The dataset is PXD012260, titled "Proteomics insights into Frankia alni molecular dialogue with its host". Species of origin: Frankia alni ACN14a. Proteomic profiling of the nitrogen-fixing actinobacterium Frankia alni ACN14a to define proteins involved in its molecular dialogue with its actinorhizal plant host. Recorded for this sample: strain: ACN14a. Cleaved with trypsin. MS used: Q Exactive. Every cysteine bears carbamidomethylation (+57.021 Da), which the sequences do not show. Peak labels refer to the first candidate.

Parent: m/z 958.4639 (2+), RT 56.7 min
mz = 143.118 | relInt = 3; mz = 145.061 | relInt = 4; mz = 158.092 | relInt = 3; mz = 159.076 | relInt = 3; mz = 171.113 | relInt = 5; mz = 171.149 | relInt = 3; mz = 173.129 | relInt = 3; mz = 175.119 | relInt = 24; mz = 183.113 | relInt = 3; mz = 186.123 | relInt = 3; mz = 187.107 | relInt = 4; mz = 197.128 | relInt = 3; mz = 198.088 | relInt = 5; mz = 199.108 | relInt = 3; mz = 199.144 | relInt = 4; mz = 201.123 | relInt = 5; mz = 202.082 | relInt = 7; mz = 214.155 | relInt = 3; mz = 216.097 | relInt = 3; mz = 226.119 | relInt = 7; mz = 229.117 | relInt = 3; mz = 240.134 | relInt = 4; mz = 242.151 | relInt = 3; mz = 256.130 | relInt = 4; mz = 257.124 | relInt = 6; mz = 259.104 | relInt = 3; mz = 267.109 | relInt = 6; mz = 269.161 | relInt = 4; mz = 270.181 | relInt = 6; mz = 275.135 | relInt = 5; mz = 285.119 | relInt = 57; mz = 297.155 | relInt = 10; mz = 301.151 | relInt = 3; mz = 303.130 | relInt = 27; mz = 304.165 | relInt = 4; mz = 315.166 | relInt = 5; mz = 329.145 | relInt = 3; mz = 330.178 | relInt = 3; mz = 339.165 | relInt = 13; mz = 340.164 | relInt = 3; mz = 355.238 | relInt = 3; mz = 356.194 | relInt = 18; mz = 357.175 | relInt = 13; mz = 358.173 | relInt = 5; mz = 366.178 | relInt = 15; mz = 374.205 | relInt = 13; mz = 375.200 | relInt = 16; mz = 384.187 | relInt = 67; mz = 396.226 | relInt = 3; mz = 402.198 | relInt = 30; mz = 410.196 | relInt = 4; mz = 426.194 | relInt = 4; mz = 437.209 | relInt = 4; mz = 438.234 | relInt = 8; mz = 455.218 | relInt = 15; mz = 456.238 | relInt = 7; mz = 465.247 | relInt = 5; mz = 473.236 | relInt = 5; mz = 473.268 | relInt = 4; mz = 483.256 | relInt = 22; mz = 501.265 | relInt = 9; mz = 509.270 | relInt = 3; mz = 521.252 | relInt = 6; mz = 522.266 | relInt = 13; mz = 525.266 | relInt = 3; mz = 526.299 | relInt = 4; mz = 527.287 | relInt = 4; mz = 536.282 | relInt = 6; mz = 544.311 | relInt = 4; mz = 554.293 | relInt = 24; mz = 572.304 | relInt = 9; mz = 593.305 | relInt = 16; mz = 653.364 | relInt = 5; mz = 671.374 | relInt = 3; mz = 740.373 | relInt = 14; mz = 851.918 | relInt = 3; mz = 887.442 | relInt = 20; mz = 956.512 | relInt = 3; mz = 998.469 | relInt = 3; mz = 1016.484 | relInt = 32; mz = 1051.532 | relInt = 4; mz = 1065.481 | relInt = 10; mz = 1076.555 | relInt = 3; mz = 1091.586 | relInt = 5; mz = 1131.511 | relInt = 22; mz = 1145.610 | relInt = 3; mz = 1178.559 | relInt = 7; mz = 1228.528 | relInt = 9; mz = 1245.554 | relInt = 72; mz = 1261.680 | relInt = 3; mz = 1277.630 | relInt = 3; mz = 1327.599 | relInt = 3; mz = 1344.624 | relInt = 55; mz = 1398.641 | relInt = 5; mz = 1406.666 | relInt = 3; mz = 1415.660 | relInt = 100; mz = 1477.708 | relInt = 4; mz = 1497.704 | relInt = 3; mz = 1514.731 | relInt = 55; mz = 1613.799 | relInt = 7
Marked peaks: 175.119 (y1) | 304.165 (y2) | 375.200 (y3) | 522.266 (y4) | 593.305 (y5) | 740.373 (y6) | 887.442 (y7) | 1016.484 (y8) | 1131.511 (y9) | 1245.554 (y10) | 1344.624 (y11) | 1415.660 (y12) | 1514.731 (y13) | 1613.799 (y14) | 145.061 (b2) | 202.082 (b3) | 303.130 (b4) | 402.198 (b5) | 501.265 (b6) | 572.304 (b7) | 671.374 (b8) | 158.092 (y1-NH3) | 358.173 (y3-NH3) | 998.469 (y8-H2O) | 1228.528 (y10-NH3) | 1327.599 (y11-NH3) | 1398.641 (y12-NH3) | 1497.704 (y13-NH3) | 285.119 (b4-H2O) | 384.187 (b5-H2O) | 483.256 (b6-H2O) | 554.293 (b7-H2O) | 653.364 (b8-H2O) | 275.135 (a4) | 374.205 (a5) | 473.268 (a6) | 544.311 (a7) | 143.118 (VA-CO internal) | 159.076 (GT internal) | 171.113 (VA internal) | 171.149 (VV-CO internal) | 173.129 (TV-CO internal) | 183.113 (TV-H2O internal) | 198.088 (GGT-H2O internal) | 199.144 (VV internal) | 201.123 (TV internal) | 216.097 (GGT internal) | 270.181 (VVA internal) | 315.166 (GGTV internal) | 329.145 (VND internal)
Likeliest peptide: SGGTVVAVNDEFFAFAER (high, 99%)
PTMs: none
Elemental formula: C86H126N22O28
Bond coverage: 16 of 17
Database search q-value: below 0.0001
Protein match: Probable allantoicase (alc, Q0RQQ6)
Protein positions: 31-48
Species: Frankia alni
Measured neutral mass: 1914.913 Da
Order taken from the database: S1-G2